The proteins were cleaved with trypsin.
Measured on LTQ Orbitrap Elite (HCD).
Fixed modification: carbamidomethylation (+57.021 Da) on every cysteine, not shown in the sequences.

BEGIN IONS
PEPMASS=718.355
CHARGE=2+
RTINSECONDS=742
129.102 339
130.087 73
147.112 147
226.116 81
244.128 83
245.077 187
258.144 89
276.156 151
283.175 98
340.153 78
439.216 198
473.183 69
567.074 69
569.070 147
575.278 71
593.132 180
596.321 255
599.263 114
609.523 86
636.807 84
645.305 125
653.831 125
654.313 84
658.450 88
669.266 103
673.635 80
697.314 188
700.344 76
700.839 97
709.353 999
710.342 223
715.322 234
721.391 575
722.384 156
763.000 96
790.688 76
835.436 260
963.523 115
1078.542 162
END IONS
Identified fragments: y1 +K (147.112) | y2 +E (276.156) | y3 +Y (439.216) | y6 +PGK (721.391) | y7 +N (835.436) | y8 +K (963.523) | y9 +D (1078.542) | y10++ +L (596.321) | y11++ +D (653.831) | b2 +ED (245.077) | b4 +LD (473.183) | b6 +KN (715.322) | b11++ (645.305) | y1-H2O (129.102) | y1-NH3 (130.087) | y2-H2O (258.144) | b3-H2O (340.153) | b6-H2O (697.314) | precursor-H2O++ (709.353) | DK internal (244.128) | PGK internal (283.175) | PGKYE internal (575.278)
ID: EDLDKNPGKYEK (high, 99%)
Mods: none
Elemental formula: C62H98N16O23
Intensity explained: 72%
Bond coverage: 9 of 11
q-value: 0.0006
Measured neutral mass: 1434.695 Da
Order not fixed by the main ion series: P7-K9